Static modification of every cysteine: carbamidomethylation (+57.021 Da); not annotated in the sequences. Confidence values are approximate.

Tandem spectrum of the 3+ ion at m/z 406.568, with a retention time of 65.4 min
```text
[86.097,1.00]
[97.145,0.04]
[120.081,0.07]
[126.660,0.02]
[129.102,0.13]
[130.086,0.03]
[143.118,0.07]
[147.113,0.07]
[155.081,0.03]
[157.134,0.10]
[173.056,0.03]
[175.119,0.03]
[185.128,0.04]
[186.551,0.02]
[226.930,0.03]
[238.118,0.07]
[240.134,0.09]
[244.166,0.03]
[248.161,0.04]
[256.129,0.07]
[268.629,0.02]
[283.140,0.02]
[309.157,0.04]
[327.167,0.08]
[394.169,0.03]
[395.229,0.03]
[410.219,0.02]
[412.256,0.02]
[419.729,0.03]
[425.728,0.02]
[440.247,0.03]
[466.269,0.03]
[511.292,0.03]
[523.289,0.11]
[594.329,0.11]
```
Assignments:
147.113,y1 +K
248.161,y2 +T
395.229,y3 +F
466.269,y4 +A
523.289,y5 +G
594.329,y6 +A
185.128,b2 +LA
440.247,b5 +PGT
511.292,b6 +A
129.102,y1-H2O
130.086,y1-NH3
157.134,a2
412.256,a5
155.081,internal PG
238.118,internal PGT-H2O
256.129,internal PGT
327.167,internal APGT
86.097,imm(L/I)
120.081,imm(F)
Proposed peptide: LAPGTAIAGAFTK - confident, 99%
Mods: none; Chemical formula: C56H92N14O16; Share of listed intensity explained: 79%; Cleavages seen: 9 of 12; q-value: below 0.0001; Precursor neutral mass: 1216.682 Da

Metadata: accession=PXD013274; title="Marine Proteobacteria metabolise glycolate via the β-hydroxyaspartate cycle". Biological source: Paracoccus denitrificans PD1222. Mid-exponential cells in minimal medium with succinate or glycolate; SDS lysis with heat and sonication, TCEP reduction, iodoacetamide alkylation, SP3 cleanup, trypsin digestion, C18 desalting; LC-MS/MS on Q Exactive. Sample details: strain: PD1222; material: cells; time: mid-exponential phase; extract: SDS lysate, tryptic peptides (SP3). Proteolysis: trypsin. Run on Q Exactive.